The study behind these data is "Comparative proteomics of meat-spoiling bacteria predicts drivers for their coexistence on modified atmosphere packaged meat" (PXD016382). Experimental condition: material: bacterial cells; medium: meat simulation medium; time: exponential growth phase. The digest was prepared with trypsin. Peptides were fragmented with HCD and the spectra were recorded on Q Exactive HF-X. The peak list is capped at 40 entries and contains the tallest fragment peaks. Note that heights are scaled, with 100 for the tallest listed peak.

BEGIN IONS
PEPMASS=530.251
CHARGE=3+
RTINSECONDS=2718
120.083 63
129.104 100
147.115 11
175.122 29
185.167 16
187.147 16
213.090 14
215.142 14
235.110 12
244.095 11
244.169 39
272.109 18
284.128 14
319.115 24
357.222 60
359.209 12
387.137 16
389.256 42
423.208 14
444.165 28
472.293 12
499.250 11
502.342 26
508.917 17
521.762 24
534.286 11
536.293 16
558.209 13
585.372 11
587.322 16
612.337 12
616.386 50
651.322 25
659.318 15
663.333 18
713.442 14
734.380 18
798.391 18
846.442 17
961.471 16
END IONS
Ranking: {"C[+39.9949]KDFEKFDIM[+15.9949]TR": "75%", "something else": "25%"}
Peak identities: 120.083 = Imm-F, 175.122 = y1, 272.109 = b2, 359.209 = y3-CH4SO, 387.137 = b3, 423.208 = y3, 472.293 = y4-CH4SO, 508.917 = p-CH4SO³⁺, 536.293 = y4, 587.322 = y5-CH4SO, 651.322 = y5, 659.318 = y10²⁺, 798.391 = y6